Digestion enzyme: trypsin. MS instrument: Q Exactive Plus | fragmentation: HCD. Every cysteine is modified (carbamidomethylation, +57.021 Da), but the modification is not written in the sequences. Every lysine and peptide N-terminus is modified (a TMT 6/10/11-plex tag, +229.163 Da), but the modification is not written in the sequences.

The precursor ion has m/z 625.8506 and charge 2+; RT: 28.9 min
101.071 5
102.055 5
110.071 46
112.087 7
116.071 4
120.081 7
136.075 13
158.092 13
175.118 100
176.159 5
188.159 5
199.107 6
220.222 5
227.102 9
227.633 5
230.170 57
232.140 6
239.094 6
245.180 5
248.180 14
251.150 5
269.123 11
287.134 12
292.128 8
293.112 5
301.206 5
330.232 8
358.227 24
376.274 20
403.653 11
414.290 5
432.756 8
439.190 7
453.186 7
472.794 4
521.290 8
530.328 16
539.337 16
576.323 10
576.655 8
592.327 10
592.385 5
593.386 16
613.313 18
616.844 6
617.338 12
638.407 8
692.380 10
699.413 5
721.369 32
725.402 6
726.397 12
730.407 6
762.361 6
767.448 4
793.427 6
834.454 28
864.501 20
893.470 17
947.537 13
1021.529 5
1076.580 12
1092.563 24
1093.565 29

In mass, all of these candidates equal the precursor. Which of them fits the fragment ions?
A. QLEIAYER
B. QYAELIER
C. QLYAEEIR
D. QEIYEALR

Answer: B
Matching b and y ions: 5 for A, 11 for B, 6 for C and 4 for D.

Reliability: high, 99%
Fragment annotation: y1 175.118, intact tag 230.170, b4 721.369, b5 834.454, b1 358.227, y7 893.470, y4 530.328, immonium Y 136.075, y1-NH3 158.092, b6 947.537, y2-NH3 287.134, parent-NH3++ 617.338, b7 1076.580, b3 592.327, a1 330.232, b2 521.290, immonium R-NH3 112.087, parent-H2O++ 616.844, y6 730.407, immonium E 102.055, immonium Q 101.071